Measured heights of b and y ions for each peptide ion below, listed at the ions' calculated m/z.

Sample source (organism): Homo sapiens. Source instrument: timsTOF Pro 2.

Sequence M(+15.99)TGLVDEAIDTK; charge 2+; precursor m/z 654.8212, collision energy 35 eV
1. 248.160 / 691 [y2]
2. 249.090 / 784 [b2]
3. 306.112 / 761 [b3]
4. 363.187 / 406 [y3]
5. 419.196 / 761 [b4]
6. 476.271 / 784 [y4]
7. 518.264 / 863 [b5]
8. 633.291 / 915 [b6]
9. 676.351 / 826 [y6]
10. 791.378 / 369 [y7]
11. 833.371 / 290 [b8]
12. 890.447 / 854 [y8]
13. 1060.552 / 290 [y10]
14. 1161.600 / 999 [y11]

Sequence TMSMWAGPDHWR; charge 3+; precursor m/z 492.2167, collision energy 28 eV
1. 320.127 / 326 [b3]
2. 355.672 / 524 [y5++]
3. 361.198 / 381 [y2]
4. 384.183 / 378 [y6++]
5. 419.701 / 999 [y7++]
6. 451.168 / 448 [b4]
7. 498.257 / 439 [y3]
8. 512.741 / 774 [y8++]
9. 578.261 / 439 [y9++]
10. 613.284 / 402 [y4]
11. 621.777 / 463 [y10++]
12. 710.337 / 445 [y5]
13. 767.358 / 317 [y6]
14. 838.395 / 448 [y7]
15. 1024.475 / 341 [y8]

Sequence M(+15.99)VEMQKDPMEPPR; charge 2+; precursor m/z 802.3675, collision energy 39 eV
1. 369.224 / 999 [y3]
2. 498.267 / 766 [y4]
3. 629.308 / 461 [y5]
4. 726.360 / 891 [y6]
5. 763.348 / 490 [b6]
6. 841.387 / 867 [y7]
7. 878.375 / 730 [b7]
8. 969.482 / 963 [y8]
9. 975.427 / 957 [b8]
10. 1097.541 / 718 [y9]
11. 1235.510 / 203 [b10]

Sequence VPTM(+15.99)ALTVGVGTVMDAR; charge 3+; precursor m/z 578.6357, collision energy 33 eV
1. 296.150 / 999 [y5++]
2. 361.183 / 526 [y3]
3. 453.229 / 490 [y9++]
4. 492.223 / 760 [y4]
5. 591.292 / 364 [y5]
6. 629.333 / 495 [b6]
7. 692.340 / 391 [y6]
8. 730.380 / 446 [b7]
9. 749.361 / 599 [y7]
10. 848.429 / 382 [y8]
11. 886.470 / 536 [b9]
12. 905.451 / 310 [y9]

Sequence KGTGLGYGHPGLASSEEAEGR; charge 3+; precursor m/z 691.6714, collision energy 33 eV
1. 432.220 / 386 [y4]
2. 436.225 / 261 [b9++]
3. 457.277 / 396 [b5]
4. 513.262 / 999 [b11++]
5. 514.298 / 259 [b6]
6. 561.263 / 337 [y5]
7. 569.804 / 132 [b12++]
8. 601.786 / 845 [y12++]
9. 605.322 / 286 [b13++]
10. 670.315 / 264 [y13++]
11. 692.354 / 213 [b15++]
12. 734.383 / 261 [b8]
13. 777.337 / 283 [y7]
14. 864.369 / 354 [y8]
15. 865.411 / 276 [y17++]
16. 871.442 / 215 [b9]
17. 893.921 / 369 [y18++]
18. 935.406 / 555 [y9]
19. 972.956 / 239 [y20++]
20. 1105.512 / 254 [y11]
21. 1202.565 / 134 [y12]

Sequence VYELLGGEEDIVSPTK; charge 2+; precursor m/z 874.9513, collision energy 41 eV
1. 263.139 / 543 [b2]
2. 345.213 / 554 [y3]
3. 392.182 / 999 [b3]
4. 432.245 / 271 [y4]
5. 505.266 / 554 [b4]
6. 531.314 / 275 [y5]
7. 618.350 / 174 [b5]
8. 675.371 / 271 [b6]
9. 732.393 / 264 [b7]
10. 759.425 / 640 [y7]
11. 990.478 / 604 [b9]
12. 1074.531 / 206 [y10]
13. 1131.553 / 438 [y11]
14. 1218.589 / 612 [b11]
15. 1244.637 / 387 [y12]
16. 1357.721 / 177 [y13]